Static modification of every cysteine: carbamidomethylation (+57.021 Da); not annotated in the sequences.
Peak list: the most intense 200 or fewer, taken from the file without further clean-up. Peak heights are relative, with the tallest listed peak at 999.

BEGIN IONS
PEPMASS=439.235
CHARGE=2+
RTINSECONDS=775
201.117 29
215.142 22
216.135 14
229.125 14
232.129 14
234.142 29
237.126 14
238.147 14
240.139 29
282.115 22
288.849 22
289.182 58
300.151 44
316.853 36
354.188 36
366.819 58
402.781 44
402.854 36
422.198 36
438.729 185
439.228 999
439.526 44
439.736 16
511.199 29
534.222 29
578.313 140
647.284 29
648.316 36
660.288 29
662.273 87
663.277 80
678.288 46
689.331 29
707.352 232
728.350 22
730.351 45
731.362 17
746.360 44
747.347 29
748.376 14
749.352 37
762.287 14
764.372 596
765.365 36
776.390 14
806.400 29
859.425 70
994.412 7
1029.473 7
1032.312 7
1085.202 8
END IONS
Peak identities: 289.182 is y3, 578.313 is y6, 707.352 is y7, 354.188 is y7^2, 764.372 is y8, 300.151 is b3, 689.331 is y7-H2O, 746.360 is y8-H2O, 747.347 is y8-NH3, 439.228 is precursor^2
Best candidate: LGESTTAAK (fair)
Neutral mass: 876.455 Da

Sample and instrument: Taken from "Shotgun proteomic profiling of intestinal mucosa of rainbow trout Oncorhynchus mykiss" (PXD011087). The specimen is from Oncorhynchus mykiss. Conditions of this sample: material: posterior intestinal mucosa; treatment: Yersinia ruckeri biotype 2 (A7959-11) bath exposure; time: 3 days post exposure; extract: FASP tryptic digest. Peptides were generated by digestion with trypsin. Instrument: TripleTOF 5600.